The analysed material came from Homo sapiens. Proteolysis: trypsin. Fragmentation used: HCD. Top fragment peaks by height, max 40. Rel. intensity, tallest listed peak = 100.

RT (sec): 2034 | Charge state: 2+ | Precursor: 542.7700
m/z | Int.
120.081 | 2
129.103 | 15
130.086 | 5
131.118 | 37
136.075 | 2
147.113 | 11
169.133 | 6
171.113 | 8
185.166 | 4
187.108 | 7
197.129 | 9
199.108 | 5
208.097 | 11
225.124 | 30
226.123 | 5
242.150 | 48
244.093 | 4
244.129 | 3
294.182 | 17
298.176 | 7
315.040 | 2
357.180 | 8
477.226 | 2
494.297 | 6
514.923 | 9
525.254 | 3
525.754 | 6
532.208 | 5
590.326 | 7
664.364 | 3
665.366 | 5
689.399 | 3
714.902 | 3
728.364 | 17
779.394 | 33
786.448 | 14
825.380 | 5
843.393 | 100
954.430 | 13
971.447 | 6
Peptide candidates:
  LQDSM[Oxidation]SIFK (0.99)
Formula: C47H77N11O16S | Theoretical neutral mass: 1083.5270 Da | Precursor mass error: -1.5 ppm | Matched intensity: 67% | Bonds covered: 6 of 8 | Source protein: TBC1 domain family member 2B (TBC1D2B, Q9UPU7) | Protein positions: 878-886 | Observed mass: 1083.525 Da | Order not shown by the fragments: S4-M5, S6-I7
Annotation: 147.113 is y1 +K, 294.182 is y2 +F, 494.297 is y4 +SI, 728.364 is y6 +SM[Oxidation], 843.393 is y7 +D, 971.447 is y8 +Q, 242.150 is b2 +LQ, 357.180 is b3 +D, 129.103 is y1-H2O, 130.086 is y1-NH3, 664.364 is y6-CH4SO, 779.394 is y7-CH4SO, 825.380 is y7-H2O, 954.430 is y8-NH3, 477.226 is y8-H2O^2, 225.124 is b2-NH3, 244.093 is internal QD, 120.081 is imm F